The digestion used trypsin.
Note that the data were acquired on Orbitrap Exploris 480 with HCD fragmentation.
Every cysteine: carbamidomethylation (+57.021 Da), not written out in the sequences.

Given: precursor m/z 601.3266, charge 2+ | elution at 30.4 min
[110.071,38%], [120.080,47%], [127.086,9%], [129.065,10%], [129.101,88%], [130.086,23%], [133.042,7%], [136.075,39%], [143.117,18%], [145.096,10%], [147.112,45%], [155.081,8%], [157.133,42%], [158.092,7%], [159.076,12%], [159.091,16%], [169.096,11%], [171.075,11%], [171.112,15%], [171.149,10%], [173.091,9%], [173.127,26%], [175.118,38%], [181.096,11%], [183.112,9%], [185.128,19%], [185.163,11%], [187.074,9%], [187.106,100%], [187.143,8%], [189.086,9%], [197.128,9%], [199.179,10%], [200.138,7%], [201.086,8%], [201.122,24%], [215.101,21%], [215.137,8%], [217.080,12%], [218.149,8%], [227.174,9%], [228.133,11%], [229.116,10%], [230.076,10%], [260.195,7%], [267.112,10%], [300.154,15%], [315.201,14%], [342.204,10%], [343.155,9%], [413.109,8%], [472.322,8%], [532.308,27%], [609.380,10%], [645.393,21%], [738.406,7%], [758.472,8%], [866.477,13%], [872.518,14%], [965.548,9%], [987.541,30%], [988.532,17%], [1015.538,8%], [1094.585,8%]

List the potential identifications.
DVDGGLIGGASLK
Assignment confidence: confident, 99%

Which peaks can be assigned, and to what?
y1 (147.112), y2 (260.195), y6 (532.308), y7 (645.393), y8 (758.472), y10 (872.518), y11 (987.541), b2 (215.101), y1-18 (129.101), y1-17 (130.086), a2 (187.106), internal GGL (228.133), internal DGG (230.076)
Further peaks fit a co-eluting peptide: M(ox)PGM(ox)SGLEVQEHLLAR, 3+, precursor 600.63. Ions: y1 (175.118), y4 (472.322), y5 (609.380), y7 (866.477), y8 (965.548), y9 (1094.585)